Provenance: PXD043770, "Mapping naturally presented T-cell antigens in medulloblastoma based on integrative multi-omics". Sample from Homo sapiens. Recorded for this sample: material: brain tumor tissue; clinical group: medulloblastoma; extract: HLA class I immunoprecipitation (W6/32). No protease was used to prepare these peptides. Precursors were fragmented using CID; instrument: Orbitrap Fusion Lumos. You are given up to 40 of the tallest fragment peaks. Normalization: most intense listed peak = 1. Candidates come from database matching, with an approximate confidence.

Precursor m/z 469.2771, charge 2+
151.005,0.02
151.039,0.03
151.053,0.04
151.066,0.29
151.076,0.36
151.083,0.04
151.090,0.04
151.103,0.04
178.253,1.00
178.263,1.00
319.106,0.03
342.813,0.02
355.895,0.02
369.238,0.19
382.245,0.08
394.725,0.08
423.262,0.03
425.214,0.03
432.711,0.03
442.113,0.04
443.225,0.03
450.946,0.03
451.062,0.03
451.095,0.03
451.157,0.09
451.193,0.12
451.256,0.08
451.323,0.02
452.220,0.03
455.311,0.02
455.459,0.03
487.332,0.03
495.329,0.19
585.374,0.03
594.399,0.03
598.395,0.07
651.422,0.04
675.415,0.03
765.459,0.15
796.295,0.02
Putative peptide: ATNGVLHIL, more likely than not, 75% or ATNGVIHII, less likely, 15%
The sequence fits with Ile and with Leu.
Observed mass: 936.540 Da
Matched peaks for the leading candidate: 382.245 (y3), 394.725 (b8-H2O++), 425.214 (b5-H2O), 443.225 (b5), 495.329 (y4), 594.399 (y5), 651.422 (y6), 765.459 (y7)